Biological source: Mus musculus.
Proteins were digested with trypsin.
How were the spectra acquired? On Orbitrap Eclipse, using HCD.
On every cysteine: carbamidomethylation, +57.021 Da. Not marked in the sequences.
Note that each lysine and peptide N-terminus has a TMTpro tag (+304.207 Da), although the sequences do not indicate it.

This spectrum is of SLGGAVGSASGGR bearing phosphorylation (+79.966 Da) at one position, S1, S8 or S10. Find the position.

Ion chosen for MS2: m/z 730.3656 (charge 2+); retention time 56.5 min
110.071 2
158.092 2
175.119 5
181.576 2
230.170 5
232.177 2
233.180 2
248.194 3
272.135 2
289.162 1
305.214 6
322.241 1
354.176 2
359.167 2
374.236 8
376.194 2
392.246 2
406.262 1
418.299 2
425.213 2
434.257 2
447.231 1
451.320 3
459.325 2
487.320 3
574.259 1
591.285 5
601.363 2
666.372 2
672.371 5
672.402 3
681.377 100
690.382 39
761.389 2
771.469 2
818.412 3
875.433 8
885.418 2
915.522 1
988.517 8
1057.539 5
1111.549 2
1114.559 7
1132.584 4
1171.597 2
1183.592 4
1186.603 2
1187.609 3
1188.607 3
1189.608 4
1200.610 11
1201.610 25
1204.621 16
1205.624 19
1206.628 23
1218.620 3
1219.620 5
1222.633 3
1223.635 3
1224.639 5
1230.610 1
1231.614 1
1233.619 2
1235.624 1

site: S1 | peptide: S[+79.9663]LGGAVGSASGGR. The assignment to S1 agrees with y7 at 591.285, y11 at 875.433 and y12 at 988.517, while the assignment to S8 does not. Checked against y7 at 591.285, y11 at 875.433 and y12 at 988.517: S1 fits, no fit for S10.

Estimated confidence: 0.99
Annotation: 175.119 y1, 289.162 y3, 376.194 y4, 447.231 y5, 591.285 y7, 761.389 y9, 818.412 y10, 875.433 y11, 988.517 y12, 158.092 y1-NH3, 272.135 y3-NH3, 359.167 y4-NH3, 574.259 y7-NH3, 487.320 b2-H3PO4, 601.363 b4-H3PO4, 672.402 b5-H3PO4, 771.469 b6-H3PO4, 915.522 b8-H3PO4, 681.377 precursor-H3PO4++, 305.214 tag ion